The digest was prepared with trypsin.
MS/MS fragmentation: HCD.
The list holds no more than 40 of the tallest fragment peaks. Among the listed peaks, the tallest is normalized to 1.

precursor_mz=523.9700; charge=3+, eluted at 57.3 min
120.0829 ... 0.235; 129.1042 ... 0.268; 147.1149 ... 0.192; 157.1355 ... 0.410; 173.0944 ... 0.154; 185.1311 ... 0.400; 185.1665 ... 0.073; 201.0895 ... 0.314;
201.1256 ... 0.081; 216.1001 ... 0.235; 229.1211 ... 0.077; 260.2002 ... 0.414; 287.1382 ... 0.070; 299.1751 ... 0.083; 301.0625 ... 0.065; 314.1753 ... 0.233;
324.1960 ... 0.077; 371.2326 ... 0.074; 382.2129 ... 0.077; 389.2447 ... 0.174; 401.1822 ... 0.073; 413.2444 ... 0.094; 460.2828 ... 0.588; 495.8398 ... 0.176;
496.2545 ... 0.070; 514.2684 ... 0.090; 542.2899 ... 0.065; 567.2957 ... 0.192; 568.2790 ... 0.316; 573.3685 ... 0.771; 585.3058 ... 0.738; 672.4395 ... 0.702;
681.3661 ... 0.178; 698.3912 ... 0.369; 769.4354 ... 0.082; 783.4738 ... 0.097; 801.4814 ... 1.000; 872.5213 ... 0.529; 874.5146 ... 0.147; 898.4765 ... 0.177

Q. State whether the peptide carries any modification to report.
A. Yes, it has deamidation on Q9.

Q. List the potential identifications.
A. {"LASQANIAQ(+0.98)VLAELK": 0.99}

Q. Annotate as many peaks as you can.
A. y7 (801.4814), y5 (573.3685), b6 (585.3058), y6 (672.4395), y4 (460.2828), y8 (872.5213), y2 (260.2002), a2 (157.1355), b2 (185.1311), b7 (698.3912), b6-NH3 (568.2790), int AQ(+0.98) (201.0895), y1-H2O (129.1042), int SQ (216.1001), int IAQ(+0.98) (314.1753), y1 (147.1149), b6-H2O (567.2957), b7-NH3 (681.3661), b9 (898.4765), y3 (389.2447), int AQ(+0.98)-CO (173.0944), y7-H2O (783.4738), int IAQ(+0.98)V (413.2444), int ANI (299.1751), b8 (769.4354), int Q(+0.98)V-CO (201.1256), int Q(+0.98)V (229.1211), b4-H2O (382.2129), y3-H2O (371.2326), int SQAN (401.1822), int ASQ (287.1382)

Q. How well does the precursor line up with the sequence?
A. The error is +6.9 ppm relative to the theoretical m/z of 523.9664.

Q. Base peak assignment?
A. The ion observed at m/z 801.4814 is y7. It represents the last 7 residues (QVLAELK), charge 1+.

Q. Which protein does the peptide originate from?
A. AP-1 complex subunit beta-1 (AP1B1, Q10567), residues 345 to 359; it is shared, with other genes numbering 1.